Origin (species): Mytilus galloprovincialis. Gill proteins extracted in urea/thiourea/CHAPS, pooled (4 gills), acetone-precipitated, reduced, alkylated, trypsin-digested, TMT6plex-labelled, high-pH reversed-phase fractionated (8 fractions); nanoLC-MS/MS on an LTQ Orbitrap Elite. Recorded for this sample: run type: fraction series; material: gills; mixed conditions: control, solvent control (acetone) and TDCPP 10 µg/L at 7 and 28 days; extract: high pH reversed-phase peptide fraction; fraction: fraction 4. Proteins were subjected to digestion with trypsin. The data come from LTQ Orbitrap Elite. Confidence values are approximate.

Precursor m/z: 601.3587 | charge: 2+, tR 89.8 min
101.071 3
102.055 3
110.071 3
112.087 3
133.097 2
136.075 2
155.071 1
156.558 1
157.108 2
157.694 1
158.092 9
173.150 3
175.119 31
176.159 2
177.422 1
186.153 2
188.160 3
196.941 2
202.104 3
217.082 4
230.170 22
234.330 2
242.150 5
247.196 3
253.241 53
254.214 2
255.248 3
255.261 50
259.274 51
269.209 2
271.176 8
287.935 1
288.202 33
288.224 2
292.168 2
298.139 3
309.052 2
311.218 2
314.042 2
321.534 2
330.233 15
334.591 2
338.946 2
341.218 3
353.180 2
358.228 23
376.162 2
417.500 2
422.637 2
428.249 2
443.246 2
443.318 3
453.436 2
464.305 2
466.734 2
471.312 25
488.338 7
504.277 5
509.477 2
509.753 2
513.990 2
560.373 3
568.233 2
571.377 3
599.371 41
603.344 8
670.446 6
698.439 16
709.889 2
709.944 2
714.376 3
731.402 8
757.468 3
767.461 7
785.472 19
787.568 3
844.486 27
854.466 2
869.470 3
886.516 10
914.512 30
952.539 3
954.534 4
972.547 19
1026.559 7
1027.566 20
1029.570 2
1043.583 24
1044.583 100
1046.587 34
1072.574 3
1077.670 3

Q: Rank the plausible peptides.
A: [TMT6plex]-QLQVSELR
Match probability: 0.99
Lower-ranked matches: none close

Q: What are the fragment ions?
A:
101.071	imm. Q
102.055	imm. E
112.087	imm. R-NH3
157.108	y1-H2O
158.092	y1-NH3
175.119	y1
230.170	cleaved tag
271.176	y2-NH3
288.202	y2
330.233	a1
341.218	int. LQV
358.228	b1
428.249	int. LQVS
443.318	a2
471.312	b2
504.277	y4
571.377	a3
599.371	b3
603.344	y5
670.446	a4
698.439	b4
714.376	y6-NH3
731.402	y6
767.461	b5-H2O
785.472	b5
844.486	y7
886.516	a6
914.512	b6

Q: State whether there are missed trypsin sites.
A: No, none.

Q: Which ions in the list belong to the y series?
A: y1, y2, y4, y5, y6 and y7.

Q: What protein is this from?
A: Rootletin (MGAL_10B030738, A0A8B6DTX0), residues 571 to 578.